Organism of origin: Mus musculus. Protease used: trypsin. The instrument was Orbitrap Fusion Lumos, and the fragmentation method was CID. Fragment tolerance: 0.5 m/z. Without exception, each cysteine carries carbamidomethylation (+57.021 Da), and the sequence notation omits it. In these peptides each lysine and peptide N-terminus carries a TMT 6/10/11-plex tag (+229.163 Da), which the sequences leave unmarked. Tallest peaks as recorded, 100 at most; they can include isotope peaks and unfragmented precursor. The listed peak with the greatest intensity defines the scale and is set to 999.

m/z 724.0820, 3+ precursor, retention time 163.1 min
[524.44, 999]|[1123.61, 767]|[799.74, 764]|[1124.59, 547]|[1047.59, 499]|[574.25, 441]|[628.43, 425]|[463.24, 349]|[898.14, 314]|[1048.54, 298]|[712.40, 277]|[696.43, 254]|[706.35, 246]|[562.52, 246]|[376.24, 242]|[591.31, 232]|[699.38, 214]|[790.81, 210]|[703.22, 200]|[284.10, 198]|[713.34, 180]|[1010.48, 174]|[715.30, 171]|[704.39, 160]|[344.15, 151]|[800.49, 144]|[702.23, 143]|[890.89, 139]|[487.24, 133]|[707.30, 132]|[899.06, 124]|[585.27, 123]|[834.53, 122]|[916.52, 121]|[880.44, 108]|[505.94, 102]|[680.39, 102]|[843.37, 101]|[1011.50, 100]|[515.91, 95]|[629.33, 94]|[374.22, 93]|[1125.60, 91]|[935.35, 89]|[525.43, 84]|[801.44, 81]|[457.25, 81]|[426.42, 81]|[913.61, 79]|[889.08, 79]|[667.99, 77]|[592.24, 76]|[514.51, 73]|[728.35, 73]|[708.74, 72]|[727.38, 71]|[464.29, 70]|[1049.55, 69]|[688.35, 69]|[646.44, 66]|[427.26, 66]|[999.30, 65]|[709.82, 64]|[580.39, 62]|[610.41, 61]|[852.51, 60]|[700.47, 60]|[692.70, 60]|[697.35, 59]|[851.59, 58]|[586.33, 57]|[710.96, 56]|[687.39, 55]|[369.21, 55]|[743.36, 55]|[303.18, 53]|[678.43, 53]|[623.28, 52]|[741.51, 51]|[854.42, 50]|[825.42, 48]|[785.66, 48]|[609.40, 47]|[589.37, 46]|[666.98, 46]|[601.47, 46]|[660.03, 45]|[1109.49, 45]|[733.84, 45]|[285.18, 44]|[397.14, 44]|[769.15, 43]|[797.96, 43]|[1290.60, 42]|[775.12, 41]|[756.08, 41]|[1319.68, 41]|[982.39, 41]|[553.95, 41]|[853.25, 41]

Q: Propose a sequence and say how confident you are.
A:
1) ANVNVPADIPVM[Oxidation]LQSK	high, 99%

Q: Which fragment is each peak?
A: y1 376.24, y5(2+) 426.42, y2 463.24, y2+i 464.29, b8(2+) 505.94, y7(2+) 524.44, b9(2+) 562.52, y3-17 574.25, y3 591.31, y3+i 592.24, b4 628.43, b4+i 629.33, y4-17 687.39, a5 699.38, y4 704.39, b5 727.38, b12(2+) 733.84, y5 851.59, b14(2+) 854.42, b15(2+) 898.14, y15(2+) 935.35, b8 1010.48, b8+i 1011.50, y7 1047.59, y7+i 1048.54, b9 1123.61, b9+i 1124.59, b11 1319.68

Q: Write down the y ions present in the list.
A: y1, y2, y3, y4, y5, y7 and y15.

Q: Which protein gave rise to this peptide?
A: Nebulin (Neb, A0A571BF58), residues 4428 to 4443.

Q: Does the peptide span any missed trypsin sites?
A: None.